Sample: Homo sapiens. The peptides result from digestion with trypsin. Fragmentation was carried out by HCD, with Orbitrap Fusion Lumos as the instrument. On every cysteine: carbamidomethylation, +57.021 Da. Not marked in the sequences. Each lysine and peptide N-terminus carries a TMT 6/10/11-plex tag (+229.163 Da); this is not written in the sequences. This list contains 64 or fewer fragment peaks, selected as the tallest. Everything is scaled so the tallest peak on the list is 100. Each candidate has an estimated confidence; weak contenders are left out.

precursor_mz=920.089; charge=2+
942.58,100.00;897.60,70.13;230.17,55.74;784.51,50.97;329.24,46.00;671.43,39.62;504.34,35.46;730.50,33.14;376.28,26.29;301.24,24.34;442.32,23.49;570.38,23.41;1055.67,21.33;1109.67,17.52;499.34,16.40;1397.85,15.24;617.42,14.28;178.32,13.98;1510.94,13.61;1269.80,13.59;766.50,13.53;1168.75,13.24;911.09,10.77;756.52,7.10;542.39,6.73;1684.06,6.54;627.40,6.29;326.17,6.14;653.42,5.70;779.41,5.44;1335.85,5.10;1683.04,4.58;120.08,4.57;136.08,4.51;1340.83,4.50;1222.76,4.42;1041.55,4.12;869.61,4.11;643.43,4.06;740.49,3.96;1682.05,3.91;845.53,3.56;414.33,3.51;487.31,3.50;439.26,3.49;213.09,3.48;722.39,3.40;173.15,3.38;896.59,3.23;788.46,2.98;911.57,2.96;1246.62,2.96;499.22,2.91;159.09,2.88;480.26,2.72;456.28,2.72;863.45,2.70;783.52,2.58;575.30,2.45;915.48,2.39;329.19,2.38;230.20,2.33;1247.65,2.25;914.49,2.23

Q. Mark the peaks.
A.
* 942.58 = y6
* 897.60 = b7
* 230.17 = cleaved tag
* 784.51 = b6
* 329.24 = b1
* 671.43 = b5
* 504.34 = y2
* 730.50 = y4
* 376.28 = y1
* 301.24 = a1
* 442.32 = b2
* 570.38 = b4
* 1055.67 = y7
* 1109.67 = b9
* 499.34 = b3
* 1397.85 = y11
* 617.42 = y3
* 1510.94 = y12
* 1269.80 = y9
* 766.50 = b6-H2O
* 1168.75 = y8
* 911.09 = p-H2O++
* 756.52 = a6
* 542.39 = a4
* 326.17 = int LPD
* 653.42 = b5-H2O
* 1335.85 = b11
* 1340.83 = y10
* 1222.76 = b10
* 869.61 = a7
* 643.43 = a5
* 845.53 = y5
* 414.33 = a2
* 487.31 = y2-NH3
* 439.26 = int LLPD
* 213.09 = int PD
* 911.57 = p-NH3++

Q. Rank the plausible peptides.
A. VLGATLLPDLIQK
Estimated confidence: high

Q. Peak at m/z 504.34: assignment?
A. m/z 504.34: y2, the last 2 residues (QK), charge 1+.

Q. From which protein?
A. Puromycin-sensitive aminopeptidase (NPEPPS, P55786), residues 782 to 794.